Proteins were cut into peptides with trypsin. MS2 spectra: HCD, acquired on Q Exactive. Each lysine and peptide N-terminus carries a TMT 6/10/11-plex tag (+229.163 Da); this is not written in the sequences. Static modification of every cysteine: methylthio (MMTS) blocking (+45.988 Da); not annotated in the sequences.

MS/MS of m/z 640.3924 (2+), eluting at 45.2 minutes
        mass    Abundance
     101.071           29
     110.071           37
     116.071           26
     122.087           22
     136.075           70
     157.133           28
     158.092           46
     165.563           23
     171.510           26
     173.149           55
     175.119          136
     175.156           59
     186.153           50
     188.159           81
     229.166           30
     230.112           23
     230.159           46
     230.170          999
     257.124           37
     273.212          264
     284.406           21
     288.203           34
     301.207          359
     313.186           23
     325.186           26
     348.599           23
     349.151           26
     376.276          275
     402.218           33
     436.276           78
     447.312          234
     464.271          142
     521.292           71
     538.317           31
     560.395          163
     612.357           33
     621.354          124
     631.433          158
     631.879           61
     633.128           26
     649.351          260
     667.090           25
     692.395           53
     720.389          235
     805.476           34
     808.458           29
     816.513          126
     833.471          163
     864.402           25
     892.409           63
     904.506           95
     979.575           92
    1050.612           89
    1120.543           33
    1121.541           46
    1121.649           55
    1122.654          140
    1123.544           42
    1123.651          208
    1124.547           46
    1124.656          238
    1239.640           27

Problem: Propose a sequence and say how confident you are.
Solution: AYGQALAK (0.99)

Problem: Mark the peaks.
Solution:
- y1, 376.276
- y2, 447.312
- y3, 560.395
- y4, 631.433
- y6, 816.513
- y7, 979.575
- b1, 301.207
- b2, 464.271
- b3, 521.292
- b4, 649.351
- b5, 720.389
- b6, 833.471
- b7, 904.506
- a1, 273.212
- a2, 436.276
- a4, 621.354
- a5, 692.395
- a6, 805.476
- parent-NH3++, 631.879
- int(GQA), 257.124
- int(QAL), 313.186
- int(YGQ), 349.151
- immonium Q, 101.071
- immonium Y, 136.075
- cleaved tag, 230.170